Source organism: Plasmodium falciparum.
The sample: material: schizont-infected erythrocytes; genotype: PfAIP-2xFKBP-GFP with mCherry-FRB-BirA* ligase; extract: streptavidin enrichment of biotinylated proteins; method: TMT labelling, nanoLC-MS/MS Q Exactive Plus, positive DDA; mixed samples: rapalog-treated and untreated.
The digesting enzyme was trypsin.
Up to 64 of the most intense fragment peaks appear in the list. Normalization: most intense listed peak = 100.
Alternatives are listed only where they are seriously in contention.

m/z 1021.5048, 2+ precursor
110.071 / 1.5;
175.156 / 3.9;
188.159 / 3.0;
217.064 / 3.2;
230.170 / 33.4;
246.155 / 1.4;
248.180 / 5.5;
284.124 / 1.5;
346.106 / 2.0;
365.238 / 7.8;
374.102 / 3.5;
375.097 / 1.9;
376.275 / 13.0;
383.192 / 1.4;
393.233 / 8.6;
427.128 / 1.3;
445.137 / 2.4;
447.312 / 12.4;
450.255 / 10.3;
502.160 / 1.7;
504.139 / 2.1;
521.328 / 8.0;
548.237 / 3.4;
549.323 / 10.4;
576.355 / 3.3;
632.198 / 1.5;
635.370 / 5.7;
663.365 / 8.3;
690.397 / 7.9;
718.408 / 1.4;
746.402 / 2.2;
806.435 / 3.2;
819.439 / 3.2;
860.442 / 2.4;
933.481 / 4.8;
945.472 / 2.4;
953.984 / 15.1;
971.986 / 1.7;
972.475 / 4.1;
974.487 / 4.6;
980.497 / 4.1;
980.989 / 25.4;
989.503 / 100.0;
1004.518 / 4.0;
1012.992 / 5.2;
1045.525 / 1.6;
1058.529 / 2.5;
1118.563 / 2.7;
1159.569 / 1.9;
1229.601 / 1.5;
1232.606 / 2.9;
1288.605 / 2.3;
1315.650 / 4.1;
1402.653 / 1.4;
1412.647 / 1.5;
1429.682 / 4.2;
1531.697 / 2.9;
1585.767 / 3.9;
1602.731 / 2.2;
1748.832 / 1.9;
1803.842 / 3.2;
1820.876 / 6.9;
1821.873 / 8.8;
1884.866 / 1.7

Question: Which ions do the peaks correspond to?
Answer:
m/z 230.170: whole tag
m/z 365.238: a1
m/z 376.275: y1
m/z 393.233: b1
m/z 447.312: y2
m/z 450.255: b2
m/z 521.328: a3
m/z 549.323: b3
m/z 576.355: y3
m/z 635.370: a4
m/z 663.365: b4
m/z 690.397: y4
m/z 746.402: b5-CH4SO
m/z 819.439: y5
m/z 860.442: b6-CH4SO
m/z 933.481: y6
m/z 974.487: b7-CH4SO
m/z 989.503: precursor-CH4SO²⁺
m/z 1004.518: y7
m/z 1012.992: precursor-NH3²⁺
m/z 1045.525: b8-CH4SO
m/z 1118.563: y8
m/z 1159.569: b9-CH4SO
m/z 1232.606: y9
m/z 1288.605: b10-CH4SO
m/z 1315.650: y10-CH4SO
m/z 1402.653: b11-CH4SO
m/z 1429.682: y11-CH4SO
m/z 1531.697: b12-CH4SO
m/z 1585.767: y13-CH4SO
m/z 1602.731: b13-CH4SO

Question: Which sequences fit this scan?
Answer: (+229.16)-YGVNM(+15.99)NNANENEAK(+229.16) - confident

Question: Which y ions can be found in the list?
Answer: y1, y2, y3, y4, y5, y6, y7, y8 and y9.